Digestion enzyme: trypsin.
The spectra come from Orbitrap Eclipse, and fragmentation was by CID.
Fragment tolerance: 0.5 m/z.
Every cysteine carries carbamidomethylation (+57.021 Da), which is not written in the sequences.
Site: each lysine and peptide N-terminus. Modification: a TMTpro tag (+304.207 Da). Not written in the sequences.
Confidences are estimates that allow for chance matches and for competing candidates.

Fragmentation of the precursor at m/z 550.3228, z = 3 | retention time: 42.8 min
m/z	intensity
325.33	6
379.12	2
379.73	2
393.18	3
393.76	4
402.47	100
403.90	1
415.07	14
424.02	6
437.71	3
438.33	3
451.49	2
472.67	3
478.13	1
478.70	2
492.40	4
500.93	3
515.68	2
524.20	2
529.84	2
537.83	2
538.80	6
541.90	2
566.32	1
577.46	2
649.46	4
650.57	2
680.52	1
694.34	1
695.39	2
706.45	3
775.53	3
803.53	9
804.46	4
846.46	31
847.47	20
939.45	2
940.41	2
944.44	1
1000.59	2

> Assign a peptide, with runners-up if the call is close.
GQSPTAPGPTK
Confidence: 99%

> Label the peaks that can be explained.
y3^2 at 325.33, y5^2 at 402.47, b6-18^2 at 415.07, b6^2 at 424.02, y6^2 at 437.71, y1 at 451.49, b8^2 at 500.93, y3 at 649.46, y3 13C at 650.57, y4 at 706.45, b5 at 775.53, y5 at 803.53, y5 13C at 804.46, b6 at 846.46, b6 13C at 847.47, b8 at 1000.59

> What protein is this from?
Microtubule-associated protein 6 (Map6, Q7TSJ2), residues 630 to 640.